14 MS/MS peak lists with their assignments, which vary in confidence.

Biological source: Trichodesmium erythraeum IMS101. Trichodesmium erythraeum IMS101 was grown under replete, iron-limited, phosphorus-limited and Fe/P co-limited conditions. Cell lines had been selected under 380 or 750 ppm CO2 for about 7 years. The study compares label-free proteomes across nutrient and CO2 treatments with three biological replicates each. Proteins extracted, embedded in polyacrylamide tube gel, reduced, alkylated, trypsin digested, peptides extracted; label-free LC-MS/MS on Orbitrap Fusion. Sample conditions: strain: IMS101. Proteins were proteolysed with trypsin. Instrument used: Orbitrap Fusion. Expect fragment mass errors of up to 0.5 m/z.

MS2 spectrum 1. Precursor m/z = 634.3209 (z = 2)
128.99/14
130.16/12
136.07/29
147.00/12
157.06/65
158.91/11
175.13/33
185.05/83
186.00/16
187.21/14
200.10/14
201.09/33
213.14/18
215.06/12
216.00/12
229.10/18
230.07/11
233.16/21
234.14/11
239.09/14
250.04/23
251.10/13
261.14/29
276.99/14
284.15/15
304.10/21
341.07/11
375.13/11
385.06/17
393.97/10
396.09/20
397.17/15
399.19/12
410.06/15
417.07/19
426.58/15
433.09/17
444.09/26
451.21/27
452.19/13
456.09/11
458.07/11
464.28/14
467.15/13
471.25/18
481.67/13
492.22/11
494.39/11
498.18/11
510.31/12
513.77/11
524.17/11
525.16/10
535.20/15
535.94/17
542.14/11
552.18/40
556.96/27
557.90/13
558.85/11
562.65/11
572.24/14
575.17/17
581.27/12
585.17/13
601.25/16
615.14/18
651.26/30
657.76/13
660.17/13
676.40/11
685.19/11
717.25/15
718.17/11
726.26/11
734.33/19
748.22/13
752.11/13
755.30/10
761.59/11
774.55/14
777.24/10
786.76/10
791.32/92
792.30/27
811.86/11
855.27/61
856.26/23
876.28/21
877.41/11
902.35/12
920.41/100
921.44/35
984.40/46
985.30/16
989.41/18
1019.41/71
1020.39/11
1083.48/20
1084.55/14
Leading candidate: ALVEGM[+15.9949]VTFER [99%]
Precursor error: -0.5 ppm | Protein match: Large ribosomal subunit protein bL27 (rpmA, Q10ZG7) | Organism: Trichodesmium erythraeum | Peptide ends: one end was not made by the enzyme
Assignments:
* 175.13 = y1
* 304.10 = y2
* 451.21 = y3
* 552.18 = y4
* 651.26 = y5
* 855.27 = y7
* 984.40 = y8
* 1083.48 = y9
* 185.05 = b2
* 284.15 = b3
* 535.20 = y4-17
* 157.06 = a2 or y1-18
* 856.26 = y7 M+1
* 985.30 = y8 M+1
* 1084.55 = y9 M+1

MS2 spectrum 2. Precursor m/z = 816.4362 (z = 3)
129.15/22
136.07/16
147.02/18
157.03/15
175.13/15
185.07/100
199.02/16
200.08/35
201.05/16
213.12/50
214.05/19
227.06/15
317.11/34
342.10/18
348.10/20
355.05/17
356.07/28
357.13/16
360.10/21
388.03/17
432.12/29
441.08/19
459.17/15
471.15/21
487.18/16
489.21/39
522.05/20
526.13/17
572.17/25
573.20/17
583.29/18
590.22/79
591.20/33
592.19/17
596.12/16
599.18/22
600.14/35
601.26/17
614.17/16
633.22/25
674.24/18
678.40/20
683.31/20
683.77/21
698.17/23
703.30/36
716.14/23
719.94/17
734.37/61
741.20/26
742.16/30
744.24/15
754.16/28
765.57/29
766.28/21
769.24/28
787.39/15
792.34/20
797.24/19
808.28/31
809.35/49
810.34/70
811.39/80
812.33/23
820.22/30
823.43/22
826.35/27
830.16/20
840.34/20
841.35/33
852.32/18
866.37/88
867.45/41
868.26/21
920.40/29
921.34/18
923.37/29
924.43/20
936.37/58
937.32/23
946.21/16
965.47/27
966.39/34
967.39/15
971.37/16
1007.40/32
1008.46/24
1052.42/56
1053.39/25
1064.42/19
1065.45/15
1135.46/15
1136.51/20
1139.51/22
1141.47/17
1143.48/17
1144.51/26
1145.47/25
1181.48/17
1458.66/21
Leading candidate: LVEAGKIDPEETTVVYITGN[+0.9840]GLK [98%]
Precursor error: +1.0 ppm | Protein match: Threonine synthase (Tery_4348, Q10WN4) | Organism: Trichodesmium erythraeum
Assignments:
* 147.02 = y1
* 317.11 = y3
* 432.12 = y4
* 489.21 = y5
* 590.22 = y6
* 703.30 = y7
* 866.37 = y8
* 965.47 = y9
* 1064.42 = y10
* 583.29 = y11^2
* 811.39 = y15^2
* 213.12 = b2
* 342.10 = b3
* 826.35 = b8
* 923.37 = b9
* 1052.42 = b10
* 1181.48 = b11
* 471.15 = y5-18
* 572.17 = y6-18
* 809.35 = b8-17
* 920.40 = b17-18^2
* 185.07 = a2
* 683.31 = a7 or b13-18^2
* 810.34 = p-18^3
* 136.07 = immonium Y
* 867.45 = y8 M+1
* 924.43 = b9 M+1
* 1065.45 = y10 M+1

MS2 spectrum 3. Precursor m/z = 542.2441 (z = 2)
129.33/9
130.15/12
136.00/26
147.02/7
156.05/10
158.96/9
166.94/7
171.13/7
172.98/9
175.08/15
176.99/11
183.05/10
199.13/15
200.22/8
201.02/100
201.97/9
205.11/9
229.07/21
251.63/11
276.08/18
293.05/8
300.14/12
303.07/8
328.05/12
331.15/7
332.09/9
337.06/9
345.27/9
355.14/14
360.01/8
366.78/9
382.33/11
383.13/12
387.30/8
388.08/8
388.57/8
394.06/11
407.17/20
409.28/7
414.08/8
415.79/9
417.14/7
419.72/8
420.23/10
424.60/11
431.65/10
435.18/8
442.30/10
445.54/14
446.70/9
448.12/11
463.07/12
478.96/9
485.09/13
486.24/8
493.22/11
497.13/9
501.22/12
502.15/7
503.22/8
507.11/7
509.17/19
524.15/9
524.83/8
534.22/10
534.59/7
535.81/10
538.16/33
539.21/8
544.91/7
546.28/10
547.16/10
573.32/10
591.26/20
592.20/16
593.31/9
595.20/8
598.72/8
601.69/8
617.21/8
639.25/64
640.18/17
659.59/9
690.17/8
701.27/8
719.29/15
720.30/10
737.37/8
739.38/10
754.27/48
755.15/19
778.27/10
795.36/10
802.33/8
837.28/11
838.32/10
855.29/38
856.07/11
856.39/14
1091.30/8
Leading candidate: DLTN[+0.9840]TMMTR [98%]
Precursor error: +0.0 ppm | Protein match: Carbohydrate-selective porin OprB (Tery_4465, Q10WC2) | Organism: Trichodesmium erythraeum
Assignments:
* 175.08 = y1
* 276.08 = y2
* 407.17 = y3
* 538.16 = y4
* 639.25 = y5
* 754.27 = y6
* 855.29 = y7
* 229.07 = b2
* 546.28 = b5
* 837.28 = y7-18
* 201.02 = a2
* 417.14 = a4
* 539.21 = y4 M+1
* 640.18 = y5 M+1
* 755.15 = y6 M+1

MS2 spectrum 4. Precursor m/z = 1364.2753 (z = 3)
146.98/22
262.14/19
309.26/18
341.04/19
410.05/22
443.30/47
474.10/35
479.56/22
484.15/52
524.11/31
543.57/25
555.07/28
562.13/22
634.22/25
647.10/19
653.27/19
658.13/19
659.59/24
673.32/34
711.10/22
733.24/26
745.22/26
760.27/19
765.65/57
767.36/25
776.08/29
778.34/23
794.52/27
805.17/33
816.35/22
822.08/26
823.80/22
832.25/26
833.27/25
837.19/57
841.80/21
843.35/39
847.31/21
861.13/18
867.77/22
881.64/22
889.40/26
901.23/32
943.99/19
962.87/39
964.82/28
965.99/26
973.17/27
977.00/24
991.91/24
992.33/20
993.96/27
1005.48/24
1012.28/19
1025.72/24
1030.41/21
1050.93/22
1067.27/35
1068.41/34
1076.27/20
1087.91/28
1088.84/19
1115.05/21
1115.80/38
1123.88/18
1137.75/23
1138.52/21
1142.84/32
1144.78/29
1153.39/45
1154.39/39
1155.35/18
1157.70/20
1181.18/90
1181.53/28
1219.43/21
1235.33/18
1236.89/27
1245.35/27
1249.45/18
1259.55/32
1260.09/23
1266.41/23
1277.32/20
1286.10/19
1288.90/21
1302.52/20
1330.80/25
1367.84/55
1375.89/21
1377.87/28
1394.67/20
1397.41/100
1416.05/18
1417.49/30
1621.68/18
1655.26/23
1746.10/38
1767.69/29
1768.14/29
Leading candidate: none found

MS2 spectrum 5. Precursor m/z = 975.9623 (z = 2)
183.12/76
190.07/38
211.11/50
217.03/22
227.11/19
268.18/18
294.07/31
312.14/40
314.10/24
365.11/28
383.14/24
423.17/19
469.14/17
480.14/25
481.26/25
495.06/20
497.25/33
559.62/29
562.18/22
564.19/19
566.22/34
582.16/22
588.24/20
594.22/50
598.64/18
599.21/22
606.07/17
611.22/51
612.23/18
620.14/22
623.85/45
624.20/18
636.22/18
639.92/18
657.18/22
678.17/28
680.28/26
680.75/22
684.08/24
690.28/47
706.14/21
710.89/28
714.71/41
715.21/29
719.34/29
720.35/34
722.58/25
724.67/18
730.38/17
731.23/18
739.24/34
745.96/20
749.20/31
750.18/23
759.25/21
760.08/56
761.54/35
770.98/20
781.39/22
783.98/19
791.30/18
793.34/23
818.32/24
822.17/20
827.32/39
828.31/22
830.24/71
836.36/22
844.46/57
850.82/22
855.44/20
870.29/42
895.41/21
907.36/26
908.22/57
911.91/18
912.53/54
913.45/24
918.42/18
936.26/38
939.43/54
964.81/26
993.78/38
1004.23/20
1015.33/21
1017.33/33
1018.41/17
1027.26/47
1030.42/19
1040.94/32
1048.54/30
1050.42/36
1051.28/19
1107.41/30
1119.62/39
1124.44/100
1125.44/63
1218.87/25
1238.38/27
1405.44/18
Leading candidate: SEPLTANNPN[+0.9840]GHTQLSVNG [45%]; SEPLTANNPNGHTQLSVN[+0.9840]G [15%]; SEPLTANNPNGHTQ[+0.9840]LSVNG [5%]
These differ only in where the modification sits.
Assignments, assuming the first:
* 190.07 = y2
* 855.44 = y8
* 912.53 = y9
* 1027.26 = y10
* 1124.44 = y11
* 1238.38 = y12
* 217.03 = b2
* 314.10 = b3
* 599.21 = b6
* 827.32 = b8
* 895.41 = y9-17
* 1107.41 = y11-17
* 907.36 = b9-17
* 828.31 = b8 M+1
* 913.45 = y9 M+1
* 1125.44 = y11 M+1

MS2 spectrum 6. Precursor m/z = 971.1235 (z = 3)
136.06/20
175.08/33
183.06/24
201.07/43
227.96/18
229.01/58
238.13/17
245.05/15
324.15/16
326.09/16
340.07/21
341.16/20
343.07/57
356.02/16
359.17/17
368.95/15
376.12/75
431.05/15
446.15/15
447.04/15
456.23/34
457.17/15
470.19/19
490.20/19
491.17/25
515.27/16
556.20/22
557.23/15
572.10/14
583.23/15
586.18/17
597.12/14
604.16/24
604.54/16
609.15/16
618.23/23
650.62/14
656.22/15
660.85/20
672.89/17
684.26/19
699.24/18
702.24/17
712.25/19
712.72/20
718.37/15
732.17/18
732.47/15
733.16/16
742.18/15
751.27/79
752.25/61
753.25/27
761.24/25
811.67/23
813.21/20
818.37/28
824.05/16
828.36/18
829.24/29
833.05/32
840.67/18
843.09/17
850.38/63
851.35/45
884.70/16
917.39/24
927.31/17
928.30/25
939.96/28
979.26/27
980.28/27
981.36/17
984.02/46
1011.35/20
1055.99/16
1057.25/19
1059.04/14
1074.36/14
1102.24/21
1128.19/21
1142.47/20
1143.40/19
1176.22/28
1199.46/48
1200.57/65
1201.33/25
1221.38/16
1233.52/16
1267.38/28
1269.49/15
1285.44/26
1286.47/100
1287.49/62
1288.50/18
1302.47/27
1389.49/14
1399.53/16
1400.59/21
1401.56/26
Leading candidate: DLNIN[+0.9840]GTQDSNEPIISGYEVFLDSNR [70%]; DLNINGTQDSN[+0.9840]EPIISGYEVFLDSNR [20%]
These differ only in where the modification sits.
Protein match: Cna B-type (Tery_3498, Q10YT6) | Organism: Trichodesmium erythraeum
Assignments, assuming the first:
* 175.08 = y1
* 376.12 = y3
* 491.17 = y4
* 604.16 = y5
* 751.27 = y6
* 850.38 = y7
* 979.26 = y8
* 490.20 = y8^2
* 1142.47 = y9
* 1199.46 = y10
* 1286.47 = y11
* 229.01 = b2
* 343.07 = b3
* 456.23 = b4
* 1302.47 = b12
* 813.21 = b15^2
* 586.18 = y5-18
* 1269.49 = y11-17
* 326.09 = b3-17
* 712.25 = b7-17
* 201.07 = a2
* 1285.44 = b12-17 or y23^2
* 1399.53 = b13 or y12
* 136.06 = immonium Y
* 1287.49 = y11 M+1

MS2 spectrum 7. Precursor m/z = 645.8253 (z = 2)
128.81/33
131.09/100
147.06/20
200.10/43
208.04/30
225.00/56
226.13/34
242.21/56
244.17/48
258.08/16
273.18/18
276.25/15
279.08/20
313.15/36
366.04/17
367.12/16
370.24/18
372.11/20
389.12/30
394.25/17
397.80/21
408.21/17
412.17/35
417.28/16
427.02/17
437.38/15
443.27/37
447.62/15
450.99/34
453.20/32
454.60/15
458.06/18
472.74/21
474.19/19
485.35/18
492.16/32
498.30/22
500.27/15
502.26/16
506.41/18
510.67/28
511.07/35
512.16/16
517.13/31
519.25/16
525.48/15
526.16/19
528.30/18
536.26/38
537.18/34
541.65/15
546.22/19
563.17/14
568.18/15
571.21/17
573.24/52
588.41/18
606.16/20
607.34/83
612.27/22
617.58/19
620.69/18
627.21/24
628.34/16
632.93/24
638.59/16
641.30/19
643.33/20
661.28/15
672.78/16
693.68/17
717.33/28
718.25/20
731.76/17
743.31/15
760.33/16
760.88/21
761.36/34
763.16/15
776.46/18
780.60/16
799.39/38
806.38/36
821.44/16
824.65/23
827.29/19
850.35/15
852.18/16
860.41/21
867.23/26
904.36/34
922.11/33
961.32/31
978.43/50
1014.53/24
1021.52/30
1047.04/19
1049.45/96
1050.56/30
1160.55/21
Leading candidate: LQAGN[+0.9840]AQAFNQK [98%]
Precursor error: -0.3 ppm | Protein match: Carbohydrate-selective porin OprB (Tery_1234, Q116J0) | Organism: Trichodesmium erythraeum
Assignments:
* 147.06 = y1
* 389.12 = y3
* 536.26 = y4
* 607.34 = y5
* 806.38 = y7
* 978.43 = y9
* 1049.45 = y10
* 242.21 = b2
* 313.15 = b3
* 370.24 = b4
* 485.35 = b5
* 258.08 = y2-17
* 372.11 = y3-17
* 519.25 = y4-17
* 1160.55 = y11-17
* 1050.56 = y10 M+1

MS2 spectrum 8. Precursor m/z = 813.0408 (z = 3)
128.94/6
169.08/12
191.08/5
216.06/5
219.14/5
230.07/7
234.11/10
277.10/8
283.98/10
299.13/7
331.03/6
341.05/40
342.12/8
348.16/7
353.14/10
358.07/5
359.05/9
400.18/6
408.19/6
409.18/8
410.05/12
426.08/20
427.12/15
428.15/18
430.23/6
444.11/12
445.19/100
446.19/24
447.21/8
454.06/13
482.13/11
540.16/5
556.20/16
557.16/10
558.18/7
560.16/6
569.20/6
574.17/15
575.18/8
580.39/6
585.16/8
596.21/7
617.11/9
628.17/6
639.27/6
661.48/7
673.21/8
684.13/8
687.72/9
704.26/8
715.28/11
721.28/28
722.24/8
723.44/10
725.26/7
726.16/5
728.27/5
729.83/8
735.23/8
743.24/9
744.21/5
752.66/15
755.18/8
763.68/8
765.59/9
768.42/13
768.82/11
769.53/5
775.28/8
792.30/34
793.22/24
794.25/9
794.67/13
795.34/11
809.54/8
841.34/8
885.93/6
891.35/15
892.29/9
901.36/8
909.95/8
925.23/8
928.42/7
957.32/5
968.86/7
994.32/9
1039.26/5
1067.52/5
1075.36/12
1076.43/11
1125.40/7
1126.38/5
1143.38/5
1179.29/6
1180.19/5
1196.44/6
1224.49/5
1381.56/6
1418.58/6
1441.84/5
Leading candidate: EGN[+0.9840]GLFNGEHSAFGQVAFEPNSK [95%]
Precursor error: +1.0 ppm | Protein match: Carbohydrate-selective porin OprB (Tery_4466, Q10WC1) | Organism: Trichodesmium erythraeum
Assignments:
* 234.11 = y2
* 348.16 = y3
* 445.19 = y4
* 574.17 = y5
* 721.28 = y6
* 792.30 = y7
* 891.35 = y8
* 1076.43 = y10
* 1381.56 = y13
* 909.95 = y17^2
* 359.05 = b4
* 1143.38 = b11
* 1418.58 = b14
* 216.06 = y2-18
* 428.15 = y4-17
* 556.20 = y5-18
* 704.26 = y6-17
* 775.28 = y7-17
* 169.08 = b2-18
* 283.98 = b3-18
* 341.05 = b4-18
* 454.06 = b5-18
* 715.28 = b7-18
* 1125.40 = b11-18
* 1196.44 = b12-18
* 444.11 = a5
* 446.19 = y4 M+1
* 722.24 = y6 M+1
* 892.29 = y8 M+1

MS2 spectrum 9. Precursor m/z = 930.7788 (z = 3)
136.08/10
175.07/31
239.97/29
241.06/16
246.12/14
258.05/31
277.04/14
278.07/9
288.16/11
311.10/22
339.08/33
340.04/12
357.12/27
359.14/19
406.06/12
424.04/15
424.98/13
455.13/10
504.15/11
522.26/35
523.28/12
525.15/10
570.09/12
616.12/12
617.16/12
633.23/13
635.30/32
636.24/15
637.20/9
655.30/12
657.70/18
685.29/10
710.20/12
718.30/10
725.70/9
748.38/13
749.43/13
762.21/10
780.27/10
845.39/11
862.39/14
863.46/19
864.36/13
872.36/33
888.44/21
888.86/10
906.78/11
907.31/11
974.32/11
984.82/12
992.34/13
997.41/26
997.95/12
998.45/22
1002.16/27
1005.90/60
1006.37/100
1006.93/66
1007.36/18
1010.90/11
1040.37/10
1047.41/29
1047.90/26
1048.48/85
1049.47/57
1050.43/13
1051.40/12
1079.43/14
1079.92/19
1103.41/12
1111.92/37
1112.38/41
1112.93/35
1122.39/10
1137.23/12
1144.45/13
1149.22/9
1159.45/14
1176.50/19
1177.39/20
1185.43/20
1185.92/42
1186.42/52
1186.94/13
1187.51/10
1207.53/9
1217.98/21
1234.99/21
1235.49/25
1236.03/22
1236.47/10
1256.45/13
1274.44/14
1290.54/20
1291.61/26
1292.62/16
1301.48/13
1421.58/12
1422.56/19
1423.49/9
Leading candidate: not identified

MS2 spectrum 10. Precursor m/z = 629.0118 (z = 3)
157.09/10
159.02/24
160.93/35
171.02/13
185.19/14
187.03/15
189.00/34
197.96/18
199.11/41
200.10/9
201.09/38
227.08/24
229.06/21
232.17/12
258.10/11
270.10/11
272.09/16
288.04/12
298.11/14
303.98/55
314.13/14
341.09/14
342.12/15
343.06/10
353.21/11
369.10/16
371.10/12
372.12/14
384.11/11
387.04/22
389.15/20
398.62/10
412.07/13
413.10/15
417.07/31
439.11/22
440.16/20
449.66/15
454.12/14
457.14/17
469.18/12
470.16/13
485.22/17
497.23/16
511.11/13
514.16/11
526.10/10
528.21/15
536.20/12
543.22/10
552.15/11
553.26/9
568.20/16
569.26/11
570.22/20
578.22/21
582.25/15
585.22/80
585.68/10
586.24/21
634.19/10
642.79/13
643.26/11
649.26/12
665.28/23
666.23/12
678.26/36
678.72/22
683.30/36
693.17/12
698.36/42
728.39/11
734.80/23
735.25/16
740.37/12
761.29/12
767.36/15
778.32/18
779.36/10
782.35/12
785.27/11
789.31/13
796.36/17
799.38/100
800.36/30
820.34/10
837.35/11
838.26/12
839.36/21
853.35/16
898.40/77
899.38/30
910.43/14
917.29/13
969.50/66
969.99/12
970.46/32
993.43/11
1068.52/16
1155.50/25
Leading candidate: AGEQAPWGTAIGTQLLLR with an M+3 precursor [99%]
Assignments:
* 288.04 = y2
* 201.09 = y3^2
* 258.10 = b3
* 457.14 = b5
* 740.37 = b7
* 898.40 = b9
* 449.66 = b9^2
* 969.50 = b10
* 485.22 = b10^2
* 536.20 = b6-18
* 159.02 = immonium W
* 899.38 = b9 M+1

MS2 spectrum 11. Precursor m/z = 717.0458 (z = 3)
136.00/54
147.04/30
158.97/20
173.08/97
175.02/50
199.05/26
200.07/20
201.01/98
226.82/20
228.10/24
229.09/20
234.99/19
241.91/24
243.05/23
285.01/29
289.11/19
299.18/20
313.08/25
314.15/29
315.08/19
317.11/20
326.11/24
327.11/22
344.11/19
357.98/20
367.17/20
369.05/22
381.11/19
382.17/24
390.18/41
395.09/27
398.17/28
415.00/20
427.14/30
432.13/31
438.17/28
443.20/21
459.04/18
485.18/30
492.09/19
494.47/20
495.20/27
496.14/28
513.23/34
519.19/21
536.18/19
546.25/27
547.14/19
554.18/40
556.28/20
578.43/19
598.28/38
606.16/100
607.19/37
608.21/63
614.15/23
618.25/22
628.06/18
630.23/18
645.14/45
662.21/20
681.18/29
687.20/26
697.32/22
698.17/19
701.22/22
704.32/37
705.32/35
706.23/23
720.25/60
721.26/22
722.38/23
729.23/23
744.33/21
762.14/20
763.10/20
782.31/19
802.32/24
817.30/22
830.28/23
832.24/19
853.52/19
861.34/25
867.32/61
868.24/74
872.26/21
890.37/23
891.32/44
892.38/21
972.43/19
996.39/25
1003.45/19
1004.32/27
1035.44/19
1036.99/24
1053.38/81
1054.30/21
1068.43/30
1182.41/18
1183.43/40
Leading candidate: SLLAAGIIQVEGEFNSSDAVK with an M+1 precursor [99%]
Protein match: Glutamate 5-kinase (proB, Q114A6) | Organism: Trichodesmium erythraeum
Assignments:
* 147.04 = y1
* 317.11 = y3
* 432.13 = y4
* 519.19 = y5
* 606.16 = y6
* 720.25 = y7
* 867.32 = y8
* 996.39 = y9
* 1053.38 = y10
* 1182.41 = y11
* 201.01 = b2
* 314.15 = b3
* 513.23 = b6
* 228.10 = y2-18
* 367.17 = b4-18
* 438.17 = b5-18
* 495.20 = b6-18
* 173.08 = a2
* 607.19 = y6 M+1
* 721.26 = y7 M+1
* 1054.30 = y10 M+1

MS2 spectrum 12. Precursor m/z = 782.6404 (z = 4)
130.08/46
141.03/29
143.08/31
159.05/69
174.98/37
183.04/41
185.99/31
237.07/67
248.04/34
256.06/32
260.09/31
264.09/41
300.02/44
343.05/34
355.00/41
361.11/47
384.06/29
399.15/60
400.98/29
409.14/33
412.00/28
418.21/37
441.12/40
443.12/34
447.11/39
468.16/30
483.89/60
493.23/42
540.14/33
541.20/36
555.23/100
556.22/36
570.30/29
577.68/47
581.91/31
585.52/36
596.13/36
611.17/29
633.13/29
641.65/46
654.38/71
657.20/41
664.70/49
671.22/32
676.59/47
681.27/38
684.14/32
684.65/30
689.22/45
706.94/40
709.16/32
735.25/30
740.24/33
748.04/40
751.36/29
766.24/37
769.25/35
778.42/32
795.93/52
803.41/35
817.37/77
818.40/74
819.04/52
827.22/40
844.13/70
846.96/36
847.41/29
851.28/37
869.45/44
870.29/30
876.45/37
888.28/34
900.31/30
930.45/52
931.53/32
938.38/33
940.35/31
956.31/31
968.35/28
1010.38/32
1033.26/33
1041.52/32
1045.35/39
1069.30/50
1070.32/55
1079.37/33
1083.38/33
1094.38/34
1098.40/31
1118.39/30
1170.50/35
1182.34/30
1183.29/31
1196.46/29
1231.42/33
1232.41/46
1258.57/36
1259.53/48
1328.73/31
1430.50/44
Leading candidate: ANNM[+15.9949]VASDLWISEHITPWDIYVHGLTK with an M+1 precursor [98%]
Protein match: Polyamine aminopropyltransferase (speE, Q117N7) | Organism: Trichodesmium erythraeum
Assignments:
* 248.04 = y2
* 361.11 = y3
* 418.21 = y4
* 555.23 = y5
* 654.38 = y6
* 817.37 = y7
* 930.45 = y8
* 1045.35 = y9
* 1328.73 = y11
* 185.99 = b2
* 300.02 = b3
* 447.11 = b4
* 1118.39 = b10
* 900.31 = b16^2
* 1041.52 = b18^2
* 1231.42 = b11 or y10
* 159.05 = immonium W
* 556.22 = y5 M+1
* 931.53 = y8 M+1

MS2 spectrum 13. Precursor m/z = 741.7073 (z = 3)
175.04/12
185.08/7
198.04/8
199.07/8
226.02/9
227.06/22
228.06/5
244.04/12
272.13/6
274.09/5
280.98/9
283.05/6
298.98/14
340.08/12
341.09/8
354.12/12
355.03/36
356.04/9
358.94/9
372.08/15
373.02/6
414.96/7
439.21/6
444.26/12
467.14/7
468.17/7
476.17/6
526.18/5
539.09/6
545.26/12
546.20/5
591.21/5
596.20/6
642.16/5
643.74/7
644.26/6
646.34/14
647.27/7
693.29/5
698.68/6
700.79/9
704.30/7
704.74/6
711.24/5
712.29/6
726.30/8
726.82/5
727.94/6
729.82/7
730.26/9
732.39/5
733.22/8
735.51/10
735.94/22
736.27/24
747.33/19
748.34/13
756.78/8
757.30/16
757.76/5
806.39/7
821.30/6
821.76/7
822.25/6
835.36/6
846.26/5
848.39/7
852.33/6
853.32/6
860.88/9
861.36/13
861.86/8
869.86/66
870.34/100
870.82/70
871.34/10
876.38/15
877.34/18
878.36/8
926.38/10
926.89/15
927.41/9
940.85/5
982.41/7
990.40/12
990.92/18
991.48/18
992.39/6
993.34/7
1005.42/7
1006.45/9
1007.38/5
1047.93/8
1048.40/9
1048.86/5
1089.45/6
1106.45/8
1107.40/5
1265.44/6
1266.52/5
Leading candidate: not identified

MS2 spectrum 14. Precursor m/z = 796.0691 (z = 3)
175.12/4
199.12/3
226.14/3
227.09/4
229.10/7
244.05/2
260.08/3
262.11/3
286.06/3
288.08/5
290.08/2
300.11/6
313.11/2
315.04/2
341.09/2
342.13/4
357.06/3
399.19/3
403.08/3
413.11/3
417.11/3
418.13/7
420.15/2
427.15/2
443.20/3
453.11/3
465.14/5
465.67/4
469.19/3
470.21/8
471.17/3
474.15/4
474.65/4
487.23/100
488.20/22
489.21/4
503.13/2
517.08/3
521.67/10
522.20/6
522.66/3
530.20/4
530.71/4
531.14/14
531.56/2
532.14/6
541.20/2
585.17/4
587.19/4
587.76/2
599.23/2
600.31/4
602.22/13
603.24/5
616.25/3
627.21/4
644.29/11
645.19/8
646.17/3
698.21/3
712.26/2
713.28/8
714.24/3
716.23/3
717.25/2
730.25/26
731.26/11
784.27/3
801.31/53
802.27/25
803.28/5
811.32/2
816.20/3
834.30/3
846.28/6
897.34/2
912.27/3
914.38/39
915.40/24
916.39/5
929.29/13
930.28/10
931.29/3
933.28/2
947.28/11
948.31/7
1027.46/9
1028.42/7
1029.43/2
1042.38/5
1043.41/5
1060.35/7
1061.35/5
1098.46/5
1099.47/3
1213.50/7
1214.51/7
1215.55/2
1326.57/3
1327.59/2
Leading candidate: IC[+71.0371]DQISDTIIDAILAQDPQSR [75%]
Assignments:
* 175.12 = y1
* 262.11 = y2
* 487.23 = y4
* 602.22 = y5
* 730.25 = y6
* 801.31 = y7
* 914.38 = y8
* 1027.46 = y9
* 1098.46 = y10
* 1213.50 = y11
* 1326.57 = y12
* 288.08 = b2
* 403.08 = b3
* 531.14 = b4
* 644.29 = b5
* 846.28 = b7
* 947.28 = b8
* 1060.35 = b9
* 469.19 = y4-18
* 585.17 = y5-17
* 897.34 = y8-17
* 627.21 = b5-17
* 929.29 = b8-18
* 1042.38 = b9-18
* 260.08 = a2
* 713.28 = b6-18 or y6-17
* 488.20 = y4 M+1
* 603.24 = y5 M+1
* 802.27 = y7 M+1
* 915.40 = y8 M+1
* 948.31 = b8 M+1
* 1061.35 = b9 M+1
* 1099.47 = y10 M+1
* 1214.51 = y11 M+1
* 1327.59 = y12 M+1